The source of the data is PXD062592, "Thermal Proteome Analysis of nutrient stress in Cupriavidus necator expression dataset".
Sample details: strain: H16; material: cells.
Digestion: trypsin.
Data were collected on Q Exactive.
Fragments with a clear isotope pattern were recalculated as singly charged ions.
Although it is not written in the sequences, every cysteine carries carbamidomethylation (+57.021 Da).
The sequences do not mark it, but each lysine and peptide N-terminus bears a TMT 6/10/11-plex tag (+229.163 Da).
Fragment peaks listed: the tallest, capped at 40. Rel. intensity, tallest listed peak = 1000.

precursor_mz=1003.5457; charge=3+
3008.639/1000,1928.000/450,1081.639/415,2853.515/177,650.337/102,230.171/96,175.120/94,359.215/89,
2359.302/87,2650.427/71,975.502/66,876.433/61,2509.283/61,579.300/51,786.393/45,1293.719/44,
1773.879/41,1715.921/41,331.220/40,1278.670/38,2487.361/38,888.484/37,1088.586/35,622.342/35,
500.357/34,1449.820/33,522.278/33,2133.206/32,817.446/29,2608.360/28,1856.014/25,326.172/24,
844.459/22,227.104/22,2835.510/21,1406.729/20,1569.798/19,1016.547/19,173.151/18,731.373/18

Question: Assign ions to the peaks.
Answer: [(175.120, "y1"), (227.104, "internal PE"), (230.171, "cleaved tag"), (326.172, "internal PEV"), (331.220, "a1"), (359.215, "b1"), (500.357, "y4"), (522.278, "b2"), (579.300, "b3"), (622.342, "a4"), (650.337, "b4"), (876.433, "b6"), (888.484, "y17-17(2+)"), (975.502, "b7"), (1081.639, "y11"), (1088.586, "b8"), (1293.719, "y13"), (1449.820, "y14"), (1715.921, "b13"), (1928.000, "b15"), (2133.206, "y20"), (2359.302, "y22"), (2487.361, "y24"), (2509.283, "b22"), (2608.360, "b23"), (2650.427, "y25"), (3008.639, "precursor")]

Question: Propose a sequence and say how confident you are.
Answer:
  EYGAPEVLQLTERPDPVAGAGEVLIR | 0.99